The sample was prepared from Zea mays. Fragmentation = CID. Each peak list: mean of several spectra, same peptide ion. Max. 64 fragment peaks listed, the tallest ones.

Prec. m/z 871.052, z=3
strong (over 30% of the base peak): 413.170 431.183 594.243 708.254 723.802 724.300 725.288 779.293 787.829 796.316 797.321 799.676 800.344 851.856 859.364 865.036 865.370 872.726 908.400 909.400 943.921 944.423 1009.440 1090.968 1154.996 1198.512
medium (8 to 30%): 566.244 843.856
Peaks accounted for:
- b4-H2O, 413.17
- b4, 431.18
- a5, 566.24
- b5, 594.24
- b6-NH3, 708.25
- y14++, 723.80
- y14++ isotope, 724.30
- b6, 725.29
- b7-NH3, 779.29
- y15++, 787.83
- b7, 796.32
- b7 isotope, 797.32
- y16++, 851.86
- precursor-H2O+++, 865.04
- precursor-NH3+++, 865.37
- y17++, 908.40
- b8, 909.40
- y18++, 943.92
- y18++ isotope, 944.42
- y19++, 1009.44
- y20++, 1090.97
- y21++, 1155.00
- y22++, 1198.51
Matches:
1. NTSQYMALQQGDNSGMWVHGSGSR	90%
Formula: C107H163N35O38S2 | Theoretical neutral mass: 2610.1340 Da | Cleavages seen: 9 of 23 | Order not fixed by the main ion series: N1-T2, G11-R24